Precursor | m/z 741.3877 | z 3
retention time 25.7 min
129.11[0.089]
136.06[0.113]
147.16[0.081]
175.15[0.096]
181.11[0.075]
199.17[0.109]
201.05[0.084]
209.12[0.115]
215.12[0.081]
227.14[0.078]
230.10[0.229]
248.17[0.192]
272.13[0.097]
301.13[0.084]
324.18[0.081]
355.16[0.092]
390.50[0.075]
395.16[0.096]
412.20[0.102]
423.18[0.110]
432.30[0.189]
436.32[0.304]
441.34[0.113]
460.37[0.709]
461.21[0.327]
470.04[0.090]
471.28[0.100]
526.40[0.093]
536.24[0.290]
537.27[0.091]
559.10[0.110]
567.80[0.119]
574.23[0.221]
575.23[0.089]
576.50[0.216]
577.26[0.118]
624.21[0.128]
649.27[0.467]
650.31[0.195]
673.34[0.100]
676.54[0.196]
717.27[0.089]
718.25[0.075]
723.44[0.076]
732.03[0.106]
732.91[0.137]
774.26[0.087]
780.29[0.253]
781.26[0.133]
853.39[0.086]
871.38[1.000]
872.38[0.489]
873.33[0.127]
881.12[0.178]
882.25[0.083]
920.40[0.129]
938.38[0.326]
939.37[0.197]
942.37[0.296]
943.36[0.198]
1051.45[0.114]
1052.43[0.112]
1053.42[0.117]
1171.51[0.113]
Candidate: HADVLIMTGLTQAPTVNPDTK
Estimated probability: 0.99
Explained intensity: 63%
Bond coverage: 16 of 20
From protein: Integrator complex subunit 9 (IntS9, Q95TS5)
Position in protein: 256-276
Neutral mass: 2221.141 Da
Order taken from the database: H1-A2, T11-Q12, N17-D19
What each peak is: 871.38 y8; 872.38 y8+i; 649.27 b6; 938.38 b9; 436.32 y8²⁺; 942.37 y9; 536.24 b5; 780.29 b7; 230.10 y2-H2O; 574.23 y5; 943.36 y9+i; 939.37 b9+i; 676.54 b13²⁺; 650.31 b6+i; 248.17 y2; 781.26 b7+i; 920.40 b9-H2O; 567.80 b11-H2O²⁺; 1053.42 y10-NH3; 209.12 b2; 1051.45 b10; 441.34 b8²⁺; 1171.51 y11; 423.18 b4; 673.34 y6; 395.16 a4; 526.40 b10²⁺; 537.27 b5+i; 575.23 y5+i; 774.26 y7; 853.39 y8-H2O or a8; 147.16 y1; 324.18 b3; 181.11 a2; 390.50 b7²⁺

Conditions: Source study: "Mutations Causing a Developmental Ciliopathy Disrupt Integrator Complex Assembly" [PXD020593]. The study's record names Drosophila melanogaster and Homo sapiens. Recorded for this sample: strain: S2. The protease used was trypsin. Tandem mass spectra were obtained on Orbitrap Fusion. Fragments were measured at unit resolution, so match them within 0.5 m/z.